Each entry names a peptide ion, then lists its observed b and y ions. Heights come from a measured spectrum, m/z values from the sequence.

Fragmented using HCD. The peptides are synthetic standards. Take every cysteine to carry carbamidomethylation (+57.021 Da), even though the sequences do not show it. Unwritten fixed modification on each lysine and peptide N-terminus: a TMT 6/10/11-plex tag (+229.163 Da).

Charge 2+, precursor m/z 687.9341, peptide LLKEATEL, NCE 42
-----
132.102 400 = y1
261.145 100 = y2
343.254 10000 = b1
362.192 200 = y3
456.338 5200 = b2
471.823 7900 = b4++
507.342 4700 = b5++
557.865 2500 = b6++
622.387 2200 = b7++
813.596 300 = b3
919.530 1400 = y6
942.639 500 = b4
1013.676 200 = b5
1032.614 1500 = y7
-----

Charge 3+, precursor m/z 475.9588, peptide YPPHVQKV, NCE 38
-----
362.703 3101 = b4++
393.234 10000 = b1
412.237 400 = b5++
420.269 300 = y5++
468.795 300 = y6++
475.344 2400 = y2
490.286 1899 = b2
517.321 1000 = y7++
587.339 600 = b3
603.403 3601 = y3
702.471 2400 = y4
724.398 800 = b4
823.466 100 = b5
839.530 400 = y5
936.583 200 = y6
-----

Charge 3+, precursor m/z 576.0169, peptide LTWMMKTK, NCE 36
-----
343.254 3601 = b1
376.276 1500 = y1
417.794 400 = y3++
444.302 2100 = b2
477.323 2300 = y2
483.315 1100 = y4++
548.835 2300 = y5++
625.364 1100 = b6++
630.381 1200 = b3
641.874 3101 = y6++
675.888 500 = b7++
692.398 10000 = y7++
761.422 2000 = b4
834.581 1000 = y3
892.462 1100 = b5
965.622 1200 = y4
1096.662 1000 = y5
-----

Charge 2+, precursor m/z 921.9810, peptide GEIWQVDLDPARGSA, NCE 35
-----
287.192 300 = b1
390.210 200 = y4
416.234 2000 = b2
529.318 1801 = b3
558.299 10000 = y6
715.398 900 = b4
786.410 800 = y8
843.456 1400 = b5
901.437 200 = y9
942.525 500 = b6
1057.552 1000 = b7
1128.564 100 = y11
1170.636 200 = b8
1285.663 1400 = b9
1314.644 200 = y12
-----

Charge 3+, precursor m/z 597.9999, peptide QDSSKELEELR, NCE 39
-----
175.119 6299 = y1
288.203 10000 = y2
358.229 1500 = b1
417.246 1500 = y3
473.256 3799 = b2
502.792 1400 = b5++
546.288 400 = y4
560.288 600 = b3
567.314 4700 = b6++
573.340 200 = y7++
616.856 400 = y8++
623.856 2300 = b7++
647.320 400 = b4
659.372 1300 = y5
660.372 4299 = y9++
688.377 5200 = b8++
717.885 1100 = y10++
752.898 6499 = b9++
788.415 500 = y6
809.440 2000 = b10++
-----